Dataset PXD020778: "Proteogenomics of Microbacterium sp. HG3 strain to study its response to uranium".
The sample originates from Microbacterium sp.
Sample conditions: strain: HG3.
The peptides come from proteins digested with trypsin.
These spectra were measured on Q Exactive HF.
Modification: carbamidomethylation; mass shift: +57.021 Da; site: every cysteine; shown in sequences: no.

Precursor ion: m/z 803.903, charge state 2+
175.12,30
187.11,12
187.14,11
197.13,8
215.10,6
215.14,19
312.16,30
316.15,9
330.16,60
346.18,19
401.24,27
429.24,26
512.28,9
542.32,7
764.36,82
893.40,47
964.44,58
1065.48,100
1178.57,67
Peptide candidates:
  LTDVLTAEPAEYER	confident
Formula: C70H111N17O26 | Monoisotopic mass: 1605.7886 Da | Intensity explained: 96% | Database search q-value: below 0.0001 | Stretches of unproven order: L1-T2, P9-E13
Identified fragments: y1 at 175.12 | internal DV-CO at 187.11 | a2 at 187.14 | b2-H2O at 197.13 | internal DV at 215.10 | b2 at 215.14 | b3-H2O at 312.16 | internal TDV at 316.15 | b3 at 330.16 | a4 at 401.24 | b4 at 429.24 | b5 at 542.32 | y6 at 764.36 | y7 at 893.40 | y8 at 964.44 | y9 at 1065.48 | y10 at 1178.57